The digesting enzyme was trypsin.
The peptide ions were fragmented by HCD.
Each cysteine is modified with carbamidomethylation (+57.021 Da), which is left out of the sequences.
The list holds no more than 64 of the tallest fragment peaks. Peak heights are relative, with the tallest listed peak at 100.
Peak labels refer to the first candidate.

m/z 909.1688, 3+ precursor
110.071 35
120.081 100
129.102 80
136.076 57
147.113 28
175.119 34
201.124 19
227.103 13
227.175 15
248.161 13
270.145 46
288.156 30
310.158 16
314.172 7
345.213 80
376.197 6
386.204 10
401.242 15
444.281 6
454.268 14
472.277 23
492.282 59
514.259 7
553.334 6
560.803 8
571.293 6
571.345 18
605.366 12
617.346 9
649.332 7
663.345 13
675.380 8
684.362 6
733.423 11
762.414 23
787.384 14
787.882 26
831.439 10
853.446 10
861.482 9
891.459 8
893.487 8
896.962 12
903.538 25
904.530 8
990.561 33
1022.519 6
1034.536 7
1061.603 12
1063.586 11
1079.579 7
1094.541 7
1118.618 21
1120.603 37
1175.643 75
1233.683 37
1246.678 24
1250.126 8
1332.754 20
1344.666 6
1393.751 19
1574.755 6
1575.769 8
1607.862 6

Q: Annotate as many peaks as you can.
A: 120.081 is imm F | 129.102 is y1-H2O | 136.076 is imm Y | 147.113 is y1 | 201.124 is internal SL | 227.175 is internal LL | 248.161 is y2 | 270.145 is b3-H2O | 288.156 is b3 | 345.213 is y3 | 386.204 is internal SGLQ | 401.242 is b4 | 444.281 is a5 | 454.268 is b5-H2O | 472.277 is b5 | 492.282 is y4 | 553.334 is b6-H2O | 560.803 is b11^2 | 571.345 is b6 | 605.366 is y5 | 617.346 is b12^2 | 733.423 is y6 | 903.538 is y8 | 990.561 is y9 | 1061.603 is y10 | 1063.586 is b10 | 1118.618 is y11 | 1120.603 is b11 | 1175.643 is y12 | 1233.683 is b12 | 1246.678 is y13 | 1332.754 is b13 | 1393.751 is y14

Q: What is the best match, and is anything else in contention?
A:
* SSLLAVSNKYGLVFAGGASGLQIFPTK: 0.99

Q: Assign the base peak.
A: Peak at m/z 120.081, assigned imm F: the immonium ion of phenylalanine.

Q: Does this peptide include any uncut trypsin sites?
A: The chain stayed uncut after K9, which makes 1.

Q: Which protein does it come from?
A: Nuclear pore complex protein Nup214 (NUP214, P35658), residues 39 to 65.

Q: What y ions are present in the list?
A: y1, y2, y3, y4, y5, y6, y8, y9, y10, y11, y12, y13 and y14.